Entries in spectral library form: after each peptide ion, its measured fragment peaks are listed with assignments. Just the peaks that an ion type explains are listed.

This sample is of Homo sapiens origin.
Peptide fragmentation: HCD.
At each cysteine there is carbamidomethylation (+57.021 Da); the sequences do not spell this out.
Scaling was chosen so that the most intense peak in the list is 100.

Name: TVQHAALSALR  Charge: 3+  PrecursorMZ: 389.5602
{110.0722, 4} [imm H] | {159.0768, 4} [int SA] | {173.1288, 100} [a2] | {175.1192, 11} [y1] | {201.1237, 31} [b2] | {223.6406, 5} [y4 2+] | {228.1346, 4} [int VQ] | {266.1247, 6} [int QH] |
{269.1434, 6} [b5 2+] | {288.2036, 11} [y2] | {295.6565, 4} [b6-H2O 2+] | {304.6616, 7} [b6 2+] | {337.1621, 3} [int QHA] | {352.1992, 4} [b7-H2O 2+] | {359.2401, 19} [y3] | {419.7491, 17} [y8 2+] |
{446.2729, 74} [y4] | {474.7729, 64} [y9-H2O 2+] | {475.2683, 80} [y9-NH3 2+] | {483.7780, 18} [y9 2+] | {524.3048, 3} [y10-H2O 2+] | {533.3133, 21} [y10 2+] | {537.2819, 5} [b5] | {559.3571, 26} [y5] |
{590.3072, 6} [b6-H2O] | {608.3162, 28} [b6] | {630.3945, 17} [y6] | {701.4301, 22} [y7] | {721.4038, 4} [b7] | {838.4939, 4} [y8]
Confidence: 0.99

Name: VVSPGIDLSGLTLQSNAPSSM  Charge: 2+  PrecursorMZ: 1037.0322
{150.0585, 6} [y1] | {155.0817, 5} [int PG] | {157.0976, 10} [int SP-CO] | {167.0815, 6} [int SP-H2O] | {169.0972, 4} [int AP] | {171.1493, 5} [a2] | {185.0923, 25} [int SP] | {197.1286, 5} [int LT-H2O] |
{199.1435, 7} [b2] | {215.1387, 5} [int LT] | {219.0800, 12} [y2-H2O] | {237.0906, 16} [y2] | {242.1136, 4} [int SPG] | {242.1506, 5} [int LQ] | {254.1140, 14} [int PSS-H2O] | {268.1657, 8} [b3-H2O] |
{272.1245, 10} [int PSS] | {286.1761, 5} [b3] | {324.1237, 7} [y3] | {355.1958, 4} [int SPGI] | {383.1933, 12} [int PGID] | {403.1638, 5} [y4-H2O] | {421.1754, 100} [y4] | {492.2120, 16} [y5] |
{496.2794, 6} [int PGIDL] | {553.3336, 4} [b6] | {583.3094, 6} [int PGIDLS] | {781.4431, 4} [b8] | {821.3478, 4} [y8] | {1028.5231, 4} [parent-NH3 2+]
Confidence: 0.99

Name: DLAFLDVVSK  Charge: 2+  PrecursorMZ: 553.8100
{120.0810, 5} [imm F] | {129.1024, 1} [y1-H2O] | {147.1129, 2} [y1] | {191.1181, 6} [int AF-CO] | {201.1235, 100} [a2] | {216.1344, 1} [y2-H2O] | {219.1131, 5} [int AF] | {229.1184, 69} [b2] |
{233.1648, 2} [int FL-CO] | {234.1450, 8} [y2] | {261.1607, 1} [int FL] | {282.1461, 1} [b3-H2O] | {300.1556, 35} [b3] | {328.1867, 2} [int LDV] | {332.1977, 1} [int LAF] | {333.2135, 6} [y3] |
{376.1870, 3} [int FLD] | {404.2339, 3} [y7 2+] | {419.2278, 2} [a4] | {427.2562, 1} [int LDVV] | {432.2814, 5} [y4] | {439.7524, 2} [y8 2+] | {447.2198, 6} [b4] | {475.2569, 3} [int FLDV] |
{547.3088, 16} [y5] | {560.3093, 1} [b5] | {660.3929, 37} [y6] | {807.4614, 52} [y7] | {878.4987, 66} [y8]
Confidence: 0.99